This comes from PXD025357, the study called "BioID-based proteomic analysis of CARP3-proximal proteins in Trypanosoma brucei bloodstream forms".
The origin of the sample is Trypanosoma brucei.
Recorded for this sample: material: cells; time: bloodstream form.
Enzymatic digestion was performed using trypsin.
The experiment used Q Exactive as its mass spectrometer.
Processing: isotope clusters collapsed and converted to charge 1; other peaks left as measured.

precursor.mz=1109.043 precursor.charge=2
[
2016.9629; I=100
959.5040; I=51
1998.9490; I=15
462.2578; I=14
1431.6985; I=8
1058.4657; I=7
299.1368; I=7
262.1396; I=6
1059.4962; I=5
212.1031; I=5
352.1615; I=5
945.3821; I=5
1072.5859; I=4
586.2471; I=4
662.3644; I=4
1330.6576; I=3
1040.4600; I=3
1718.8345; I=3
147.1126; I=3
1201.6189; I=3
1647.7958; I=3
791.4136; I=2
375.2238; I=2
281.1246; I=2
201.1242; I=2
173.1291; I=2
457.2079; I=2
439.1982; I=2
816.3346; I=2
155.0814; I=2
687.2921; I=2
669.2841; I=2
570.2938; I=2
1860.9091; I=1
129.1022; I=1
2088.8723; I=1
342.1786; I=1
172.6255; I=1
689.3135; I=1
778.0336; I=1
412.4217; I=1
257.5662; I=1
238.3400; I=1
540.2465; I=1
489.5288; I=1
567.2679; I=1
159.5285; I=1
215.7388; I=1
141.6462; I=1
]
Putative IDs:
  VTPGGSASETEELPAESISLDK (0.99)
Modified residues: none
Molecular formula: C93H153N23O39
Share of listed intensity explained: 79%
Protein: Aminopeptidase (Tb11.02.1070, Q386F5)
Protein's organism: Trypanosoma brucei
Precursor neutral mass: 2216.071 Da
Identified fragments: y1-H2O 129.1022 | y1 147.1126 | int. PG 155.0814 | a2 173.1291 | b2 201.1242 | int. PGG 212.1031 | y2 262.1396 | int. PGGS 299.1368 | y3 375.2238 | y4 462.2578 | b7 570.2938 | y6 662.3644 | y7 791.4136 | y9 959.5040 | y21++ 1059.4962 | y10 1072.5859 | y11 1201.6189 | y12 1330.6576 | y15 1647.7958 | y16 1718.8345 | y20-H2O 1998.9490 | y20 2016.9629